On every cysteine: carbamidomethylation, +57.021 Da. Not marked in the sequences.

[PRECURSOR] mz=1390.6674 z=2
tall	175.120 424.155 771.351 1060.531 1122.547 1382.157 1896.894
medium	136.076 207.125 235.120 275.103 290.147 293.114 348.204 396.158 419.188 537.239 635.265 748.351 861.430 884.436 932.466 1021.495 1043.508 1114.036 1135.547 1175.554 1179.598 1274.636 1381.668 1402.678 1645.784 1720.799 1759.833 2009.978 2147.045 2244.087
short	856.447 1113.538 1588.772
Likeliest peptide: [Acetyl]-SYMLPHLHNGWQVDQAILSEEDR (confidence 99%)
PTMs: acetylation on the N-terminus
Monoisotopic mass: 2779.3024 Da
Share of listed intensity explained: 99%
Order not shown by the fragments: S1-Y2, S19-E20
Explained peaks: 175.120 y1, 290.147 y2, 419.188 y3, 635.265 y5, 748.351 y6, 861.430 y7, 932.466 y8, 1060.531 y9, 1175.554 y10, 1274.636 y11, 1402.678 y12, 1588.772 y13, 1645.784 y14, 1759.833 y15, 1896.894 y16, 2009.978 y17, 2147.045 y18, 2244.087 y19, 1122.547 y19 2+, 293.114 b2, 424.155 b3, 537.239 b4, 771.351 b6, 884.436 b7, 1021.495 b8, 1135.547 b9, 1720.799 b14, 1043.508 y9-NH3, 1113.538 y19-H2O 2+, 1114.036 y19-NH3 2+, 275.103 b2-H2O, 396.158 a3, 856.447 a7, 1381.668 p-H2O 2+, 1382.157 p-NH3 2+, 207.125 int. PH-CO, 235.120 int. PH, 348.204 int. LPH, 136.076 Imm-Y

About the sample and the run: Material from Homo sapiens was analysed. Digestion was done with trypsin. Dissociation method: HCD.